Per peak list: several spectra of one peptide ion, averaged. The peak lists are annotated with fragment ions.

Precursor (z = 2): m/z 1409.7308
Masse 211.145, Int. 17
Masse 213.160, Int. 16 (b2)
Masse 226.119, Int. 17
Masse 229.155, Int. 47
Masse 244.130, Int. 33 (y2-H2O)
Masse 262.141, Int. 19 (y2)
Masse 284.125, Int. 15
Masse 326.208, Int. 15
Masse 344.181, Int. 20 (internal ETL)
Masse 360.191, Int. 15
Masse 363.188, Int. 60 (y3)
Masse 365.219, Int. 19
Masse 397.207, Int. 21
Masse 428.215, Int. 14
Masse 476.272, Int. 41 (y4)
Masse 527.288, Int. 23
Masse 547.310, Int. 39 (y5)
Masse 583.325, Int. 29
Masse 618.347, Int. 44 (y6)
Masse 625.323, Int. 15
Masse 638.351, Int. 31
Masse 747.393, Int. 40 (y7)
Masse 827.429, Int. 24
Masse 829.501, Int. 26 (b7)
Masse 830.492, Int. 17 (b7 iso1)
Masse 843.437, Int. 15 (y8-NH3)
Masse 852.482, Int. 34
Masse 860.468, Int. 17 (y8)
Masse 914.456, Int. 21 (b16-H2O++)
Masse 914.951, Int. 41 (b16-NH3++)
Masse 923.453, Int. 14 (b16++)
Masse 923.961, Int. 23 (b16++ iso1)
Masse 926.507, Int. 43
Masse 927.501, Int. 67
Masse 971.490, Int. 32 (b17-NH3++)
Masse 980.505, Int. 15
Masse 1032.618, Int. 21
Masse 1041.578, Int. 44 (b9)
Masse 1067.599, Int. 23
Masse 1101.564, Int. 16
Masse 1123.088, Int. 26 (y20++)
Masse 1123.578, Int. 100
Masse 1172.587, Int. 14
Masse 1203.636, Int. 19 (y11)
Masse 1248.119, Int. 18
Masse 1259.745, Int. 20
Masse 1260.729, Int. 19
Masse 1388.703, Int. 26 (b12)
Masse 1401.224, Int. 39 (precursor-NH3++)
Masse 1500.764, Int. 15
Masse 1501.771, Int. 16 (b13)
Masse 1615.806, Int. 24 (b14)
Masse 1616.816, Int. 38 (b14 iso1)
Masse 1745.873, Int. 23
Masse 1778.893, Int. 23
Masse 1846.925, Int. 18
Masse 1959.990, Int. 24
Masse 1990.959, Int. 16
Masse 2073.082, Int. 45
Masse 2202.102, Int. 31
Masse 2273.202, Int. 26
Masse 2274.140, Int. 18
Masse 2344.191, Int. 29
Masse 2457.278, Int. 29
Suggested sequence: IVFVDVRPDTMN[+0.9840]INETLIEAAITDK
Posterior probability: 65%
Other possibilities: IVFVDVRPDTMNIDETLIEAAITDK, probability 30%; IVFVDVRPDTMNIN[+0.9840]ETLIEAAITDK, probability 5%

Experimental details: Sample organism: Escherichia coli. Spectra were acquired by HCD fragmentation.